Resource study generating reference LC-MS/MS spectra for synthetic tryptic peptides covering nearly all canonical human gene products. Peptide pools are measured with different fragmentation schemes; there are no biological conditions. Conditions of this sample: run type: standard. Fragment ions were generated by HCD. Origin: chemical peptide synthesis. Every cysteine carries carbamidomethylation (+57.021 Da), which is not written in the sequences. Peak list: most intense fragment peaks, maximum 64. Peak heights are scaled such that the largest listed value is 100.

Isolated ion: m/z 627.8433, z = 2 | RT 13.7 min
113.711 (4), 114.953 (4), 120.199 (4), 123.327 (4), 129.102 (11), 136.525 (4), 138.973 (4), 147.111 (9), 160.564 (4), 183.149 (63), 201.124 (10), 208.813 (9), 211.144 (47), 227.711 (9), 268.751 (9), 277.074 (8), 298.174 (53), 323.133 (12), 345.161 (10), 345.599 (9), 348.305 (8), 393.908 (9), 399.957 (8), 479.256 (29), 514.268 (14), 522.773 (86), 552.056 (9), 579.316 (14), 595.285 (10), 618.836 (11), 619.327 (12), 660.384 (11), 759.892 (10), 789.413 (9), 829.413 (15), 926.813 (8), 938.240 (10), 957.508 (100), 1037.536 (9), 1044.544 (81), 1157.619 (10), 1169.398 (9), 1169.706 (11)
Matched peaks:
- 147.111: y1
- 660.384: y7
- 789.413: y8
- 957.508: y10
- 479.256: y10++
- 1044.544: y11
- 522.773: y11++
- 1157.619: y12
- 579.316: y12++
- 211.144: b2
- 298.174: b3
- 1037.536: b11
- 129.102: y1-H2O
- 201.124: y2-NH3
- 514.268: y11-NH3++
- 183.149: a2
- 618.836: prec-H2O++
- 619.327: prec-NH3++
Proposed sequence: PLSPAETRGGAAK 99%
Modified residues: none | Monoisotopic mass: 1253.6728 Da | Precursor mass error: -0.6 ppm | Intensity explained: 74% | Precursor neutral mass: 1253.672 Da | Stretches of unproven order: P4-A5, T7-A11